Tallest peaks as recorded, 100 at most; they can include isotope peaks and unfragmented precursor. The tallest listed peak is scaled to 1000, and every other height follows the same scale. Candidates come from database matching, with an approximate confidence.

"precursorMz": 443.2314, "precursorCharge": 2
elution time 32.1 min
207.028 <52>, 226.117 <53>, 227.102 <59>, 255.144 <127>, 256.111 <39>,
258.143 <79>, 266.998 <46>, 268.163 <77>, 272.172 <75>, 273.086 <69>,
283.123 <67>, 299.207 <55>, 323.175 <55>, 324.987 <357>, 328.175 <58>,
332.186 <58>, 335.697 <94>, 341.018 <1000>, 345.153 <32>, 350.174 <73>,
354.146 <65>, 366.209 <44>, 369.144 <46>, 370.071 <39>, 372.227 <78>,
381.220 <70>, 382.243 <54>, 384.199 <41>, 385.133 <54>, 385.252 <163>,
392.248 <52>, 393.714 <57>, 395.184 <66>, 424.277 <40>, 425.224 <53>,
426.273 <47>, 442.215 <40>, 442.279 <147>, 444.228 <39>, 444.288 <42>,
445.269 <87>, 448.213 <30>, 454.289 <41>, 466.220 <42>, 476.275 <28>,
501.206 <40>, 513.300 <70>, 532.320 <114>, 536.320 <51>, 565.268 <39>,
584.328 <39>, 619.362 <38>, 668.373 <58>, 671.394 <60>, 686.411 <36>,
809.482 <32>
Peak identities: y2 +PR (272.172), y3 +L (385.252), y4 +F (532.320), b4 (501.206), y2-NH3 (255.144)
Sequence: SEHFLPR - about even
Measured neutral mass: 884.448 Da

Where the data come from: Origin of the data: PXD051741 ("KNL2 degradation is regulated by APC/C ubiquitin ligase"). This sample is of Arabidopsis thaliana origin. Recorded for this sample: extract: IgG bead affinity purification, in-gel tryptic digest. The enzyme used for digestion was trypsin. Data were collected on maXis.